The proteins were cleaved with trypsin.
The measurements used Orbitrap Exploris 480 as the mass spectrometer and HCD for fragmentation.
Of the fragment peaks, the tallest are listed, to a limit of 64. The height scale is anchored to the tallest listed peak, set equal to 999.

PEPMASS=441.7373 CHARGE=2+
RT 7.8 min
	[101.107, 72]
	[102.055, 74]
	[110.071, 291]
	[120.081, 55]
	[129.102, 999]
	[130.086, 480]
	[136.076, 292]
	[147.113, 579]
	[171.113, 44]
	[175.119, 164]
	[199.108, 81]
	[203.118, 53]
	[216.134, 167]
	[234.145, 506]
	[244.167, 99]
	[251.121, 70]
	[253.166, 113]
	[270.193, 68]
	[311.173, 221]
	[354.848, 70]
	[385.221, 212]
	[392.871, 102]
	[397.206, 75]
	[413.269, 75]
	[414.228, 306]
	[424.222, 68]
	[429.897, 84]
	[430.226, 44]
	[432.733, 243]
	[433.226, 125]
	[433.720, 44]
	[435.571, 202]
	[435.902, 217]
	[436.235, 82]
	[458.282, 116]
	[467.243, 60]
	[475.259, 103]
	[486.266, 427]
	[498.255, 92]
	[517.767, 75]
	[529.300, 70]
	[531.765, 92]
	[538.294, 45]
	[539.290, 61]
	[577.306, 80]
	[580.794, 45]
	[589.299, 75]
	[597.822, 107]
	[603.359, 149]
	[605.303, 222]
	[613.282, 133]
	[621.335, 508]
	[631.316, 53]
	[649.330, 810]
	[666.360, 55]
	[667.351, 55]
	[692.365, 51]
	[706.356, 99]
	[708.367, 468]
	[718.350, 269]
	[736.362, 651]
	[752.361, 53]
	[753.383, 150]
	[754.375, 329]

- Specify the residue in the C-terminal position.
  That is lysine (K).

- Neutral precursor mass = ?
  With 1.00728 as the proton mass, (m/z − 1.00728) × 2 = 881.460 Da.

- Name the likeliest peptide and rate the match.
  LRDTYSK (confidence 0.99)

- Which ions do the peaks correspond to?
  129.102 → y(1)-H2O
649.330 → b(5)
736.362 → b(6)
147.113 → y(1)
621.335 → a(5)
234.145 → y(2)
130.086 → y(1)-NH3
708.367 → a(6)
486.266 → b(4)
136.076 → immonium Y
718.350 → b(6)-H2O
432.733 → parent-H2O++
385.221 → b(3)
216.134 → y(2)-H2O
613.282 → y(5)
433.226 → parent-NH3++
253.166 → b(2)-NH3
498.255 → y(4)
397.206 → y(3)
101.107 → immonium K
270.193 → b(2)
631.316 → b(5)-H2O
752.361 → y(6)-NH3